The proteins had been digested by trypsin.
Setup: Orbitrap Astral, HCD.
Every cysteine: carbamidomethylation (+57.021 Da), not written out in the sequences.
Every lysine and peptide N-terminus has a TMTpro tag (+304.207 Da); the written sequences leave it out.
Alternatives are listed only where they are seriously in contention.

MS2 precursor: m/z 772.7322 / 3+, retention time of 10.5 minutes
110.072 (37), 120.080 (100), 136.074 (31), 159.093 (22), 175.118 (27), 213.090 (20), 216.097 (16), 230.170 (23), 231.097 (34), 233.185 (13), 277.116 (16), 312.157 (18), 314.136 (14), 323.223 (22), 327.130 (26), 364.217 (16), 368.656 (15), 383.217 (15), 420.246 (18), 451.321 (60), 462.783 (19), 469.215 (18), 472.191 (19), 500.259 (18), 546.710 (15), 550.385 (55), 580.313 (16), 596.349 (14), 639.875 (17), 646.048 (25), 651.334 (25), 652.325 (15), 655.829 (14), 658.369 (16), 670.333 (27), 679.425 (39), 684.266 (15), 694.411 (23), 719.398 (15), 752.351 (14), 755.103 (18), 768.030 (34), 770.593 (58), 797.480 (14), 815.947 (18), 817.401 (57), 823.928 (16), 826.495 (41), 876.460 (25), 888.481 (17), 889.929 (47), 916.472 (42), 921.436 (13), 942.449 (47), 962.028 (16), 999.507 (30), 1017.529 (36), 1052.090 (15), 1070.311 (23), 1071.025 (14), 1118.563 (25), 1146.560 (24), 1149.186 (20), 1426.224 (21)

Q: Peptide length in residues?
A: It has 14 residues.

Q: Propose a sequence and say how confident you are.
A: DYSFVTEENTFEVK
Confidence: 0.99

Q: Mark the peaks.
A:
* 451.321 = y1
* 550.385 = y2
* 679.425 = y3
* 826.495 = y4
* 823.928 = y11++
* 420.246 = b1
* 670.333 = b3
* 817.401 = b4
* 916.472 = b5
* 1017.529 = b6
* 1146.560 = b7
* 652.325 = b3-H2O
* 999.507 = b6-H2O
* 888.481 = a5
* 1118.563 = a7
* 120.080 = immonium F
* 136.074 = immonium Y